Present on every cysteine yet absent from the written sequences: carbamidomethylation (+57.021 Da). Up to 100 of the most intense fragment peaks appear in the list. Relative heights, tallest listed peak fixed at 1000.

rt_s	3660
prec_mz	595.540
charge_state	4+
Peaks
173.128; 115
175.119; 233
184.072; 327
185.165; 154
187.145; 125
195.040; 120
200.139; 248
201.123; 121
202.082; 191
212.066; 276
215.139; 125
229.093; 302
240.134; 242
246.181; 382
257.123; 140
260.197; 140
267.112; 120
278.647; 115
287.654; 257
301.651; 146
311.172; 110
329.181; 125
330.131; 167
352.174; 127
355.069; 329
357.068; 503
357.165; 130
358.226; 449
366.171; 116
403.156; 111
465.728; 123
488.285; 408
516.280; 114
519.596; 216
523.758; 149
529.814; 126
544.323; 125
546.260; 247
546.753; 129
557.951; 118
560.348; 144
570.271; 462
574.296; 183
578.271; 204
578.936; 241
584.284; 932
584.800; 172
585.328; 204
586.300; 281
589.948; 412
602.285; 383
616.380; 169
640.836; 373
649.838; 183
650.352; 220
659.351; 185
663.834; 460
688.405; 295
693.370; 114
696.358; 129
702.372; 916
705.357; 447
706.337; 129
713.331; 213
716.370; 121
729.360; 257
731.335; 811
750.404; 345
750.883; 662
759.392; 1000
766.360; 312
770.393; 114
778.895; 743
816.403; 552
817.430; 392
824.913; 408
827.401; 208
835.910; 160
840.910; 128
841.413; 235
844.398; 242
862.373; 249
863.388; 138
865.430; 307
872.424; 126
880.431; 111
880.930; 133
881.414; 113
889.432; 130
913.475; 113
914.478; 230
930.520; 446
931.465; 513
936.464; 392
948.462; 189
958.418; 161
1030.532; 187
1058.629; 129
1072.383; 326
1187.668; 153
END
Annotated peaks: 246.18 y2 +VK; 560.35 y5 +SNI; 688.41 y6 +Q; 817.43 y7 +E; 930.52 y8 +L; 1058.63 y9 +K; 529.81 y9^2; 1187.67 y10 +E; 702.37 y12^2 +SE; 759.39 y13^2 +N; 824.91 y14^2 +M; 889.43 y15^2 +E; 200.14 b2 +AK; 329.18 b3 +E; 602.29 b5 +SW; 301.65 b5^2; 731.34 b6 +E; 366.17 b6^2; 862.37 b7 +M; 585.33 y10-H2O^2; 650.35 y11-NH3^2; 693.37 y12-H2O^2; 750.88 y13-NH3^2; 816.40 y14-NH3^2; 880.43 y15-H2O^2; 880.93 y15-NH3^2; 311.17 b3-H2O; 584.28 b5-H2O; 713.33 b6-H2O; 357.17 b6-H2O^2; 958.42 b8-H2O; 574.30 a5; 184.07 int NS-H2O; 202.08 int NS
Best candidate: AKESWEMNSEEKLEQSNIVK (99%)
Intensity explained: 42%

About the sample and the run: Organism(s): Cricetulus griseus. Experimental condition: strain: CHO-K1 (monoclonal antibody producing); material: cells; medium: SFM-II; treatment: temperature shift to 31 °C. Digestion of the proteins employed trypsin. Instrument: Orbitrap Eclipse; fragmentation: HCD.